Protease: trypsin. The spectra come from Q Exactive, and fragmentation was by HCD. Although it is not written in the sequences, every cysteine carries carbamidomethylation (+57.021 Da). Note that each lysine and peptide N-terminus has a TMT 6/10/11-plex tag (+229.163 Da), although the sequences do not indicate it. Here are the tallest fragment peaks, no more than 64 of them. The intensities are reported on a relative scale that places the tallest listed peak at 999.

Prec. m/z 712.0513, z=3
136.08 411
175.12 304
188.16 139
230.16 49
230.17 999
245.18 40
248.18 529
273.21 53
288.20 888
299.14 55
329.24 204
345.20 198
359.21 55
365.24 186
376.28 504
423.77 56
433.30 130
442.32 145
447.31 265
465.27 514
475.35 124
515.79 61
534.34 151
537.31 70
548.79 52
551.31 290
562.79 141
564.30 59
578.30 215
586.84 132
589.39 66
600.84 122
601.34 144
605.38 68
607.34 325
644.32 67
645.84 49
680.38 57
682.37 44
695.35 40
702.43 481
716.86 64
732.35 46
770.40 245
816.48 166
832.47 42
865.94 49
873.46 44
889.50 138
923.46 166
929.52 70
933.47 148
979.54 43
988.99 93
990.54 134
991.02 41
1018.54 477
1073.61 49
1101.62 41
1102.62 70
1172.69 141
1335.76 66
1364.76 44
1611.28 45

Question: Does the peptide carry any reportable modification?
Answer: No, nothing to report.

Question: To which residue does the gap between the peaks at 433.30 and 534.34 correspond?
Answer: Difference 101.04, in line with threonine (T) (residue mass 101.05).

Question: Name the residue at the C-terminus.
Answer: K, that is, lysine.

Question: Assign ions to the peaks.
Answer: 136.08 imm Y; 230.17 cleaved tag; 329.24 b1; 376.28 y1; 433.30 y2; 442.32 b2; 534.34 y3; 578.30 b8^2; 589.39 b3; 605.38 y4; 702.43 y5; 716.86 b10^2; 816.48 y6; 832.47 b5; 889.50 b6; 979.54 y7; 1018.54 b7

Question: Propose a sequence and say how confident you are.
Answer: VLFNEGEHYNPATGK
ID confidence: 99%

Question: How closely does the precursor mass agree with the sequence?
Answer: The calculated value is m/z 712.0493, and the resulting error is +2.8 ppm.